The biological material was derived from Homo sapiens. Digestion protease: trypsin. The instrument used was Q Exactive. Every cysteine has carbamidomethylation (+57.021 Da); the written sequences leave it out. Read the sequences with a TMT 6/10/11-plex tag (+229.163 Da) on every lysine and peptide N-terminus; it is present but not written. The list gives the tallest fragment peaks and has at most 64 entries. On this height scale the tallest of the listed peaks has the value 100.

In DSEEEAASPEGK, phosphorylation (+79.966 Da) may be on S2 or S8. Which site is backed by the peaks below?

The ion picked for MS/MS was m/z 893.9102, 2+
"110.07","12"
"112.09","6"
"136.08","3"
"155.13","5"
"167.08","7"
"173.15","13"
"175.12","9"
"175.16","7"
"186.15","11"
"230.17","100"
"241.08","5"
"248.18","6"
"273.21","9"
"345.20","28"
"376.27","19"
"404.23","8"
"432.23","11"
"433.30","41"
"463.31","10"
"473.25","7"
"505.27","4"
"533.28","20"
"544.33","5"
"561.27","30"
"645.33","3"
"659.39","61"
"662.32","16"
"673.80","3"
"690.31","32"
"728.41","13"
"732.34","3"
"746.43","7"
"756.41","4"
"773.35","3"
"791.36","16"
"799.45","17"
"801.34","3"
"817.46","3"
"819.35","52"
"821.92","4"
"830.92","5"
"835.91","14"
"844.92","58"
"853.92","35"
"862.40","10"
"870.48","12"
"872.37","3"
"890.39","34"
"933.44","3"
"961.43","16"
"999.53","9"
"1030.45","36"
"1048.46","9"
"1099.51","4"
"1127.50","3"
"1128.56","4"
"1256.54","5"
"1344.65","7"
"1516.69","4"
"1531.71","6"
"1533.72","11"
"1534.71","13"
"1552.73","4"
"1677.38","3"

The site is S8, that is, DSEEEAAS(ph)PEGK. Ion(s) b4 at 690.31, b5 at 819.35 and b6 at 890.39: match for S8, no match for S2.

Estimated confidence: secure, 99%
Marked peaks: intact tag 230.17; b1 345.20; y1 376.27; a2 404.23; b2 432.23; y2 433.30; a3 533.28; y3-H2O 544.33; b3 561.27; y4 659.39; a4 662.32; b4 690.31; y5-H3PO4 728.41; a5 791.36; y6-H3PO4 799.45; b5-H2O 801.34; b5 819.35; precursor-H3PO4^2 844.92; a6 862.40; y7-H3PO4 870.48; b6-H2O 872.37; b6 890.39; a7 933.44; b7 961.43; y8-H3PO4 999.53; b8-H3PO4 1030.45; b9-H3PO4 1127.50; y9-H3PO4 1128.56; b10-H3PO4 1256.54; y11-H3PO4 1344.65